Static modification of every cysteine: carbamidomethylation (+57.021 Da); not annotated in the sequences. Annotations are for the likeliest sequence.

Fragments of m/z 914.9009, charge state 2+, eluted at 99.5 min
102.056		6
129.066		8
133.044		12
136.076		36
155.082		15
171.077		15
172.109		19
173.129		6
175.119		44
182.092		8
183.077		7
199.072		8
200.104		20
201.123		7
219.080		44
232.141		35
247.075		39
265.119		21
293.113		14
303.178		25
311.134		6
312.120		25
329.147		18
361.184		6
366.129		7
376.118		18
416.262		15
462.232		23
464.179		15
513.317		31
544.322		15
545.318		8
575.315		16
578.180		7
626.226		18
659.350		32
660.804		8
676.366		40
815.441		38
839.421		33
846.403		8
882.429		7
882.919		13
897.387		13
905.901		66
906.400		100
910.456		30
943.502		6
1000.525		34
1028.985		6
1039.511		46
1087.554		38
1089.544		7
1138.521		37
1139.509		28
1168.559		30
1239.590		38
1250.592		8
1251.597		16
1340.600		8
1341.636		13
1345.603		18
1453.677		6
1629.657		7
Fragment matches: 102.056: imm(E), 133.044: imm(C(cam)), 136.076: imm(Y), 172.109: a2, 175.119: y1, 182.092: b2-H2O, 183.077: b2-NH3, 200.104: b2, 232.141: y2, 265.119: internal-YT, 311.134: b3-H2O, 312.120: b3-NH3, 329.147: b3, 361.184: y3, 462.232: y4, 575.315: y5, 676.366: y6, 839.421: y7, 905.901: precursor-H2O++, 906.400: precursor-NH3++, 910.456: y8, 1039.511: y9, 1168.559: y10, 1239.590: y11
Best match: QAECTAEEAYTLTEGR
Estimated probability: 90%
Calculated monoisotopic mass: 1827.7945 Da; Explained intensity: 51%; Taxon: Homo sapiens; Measured neutral mass: 1827.787 Da; Order taken from the database: Q1-A2, C4-T5

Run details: The origin of the sample is Homo sapiens. Conditions of this sample: material: colorectal tissue, microdissected cells (FFPE); clinical group: adenoma. The data were collected using HCD fragmentation.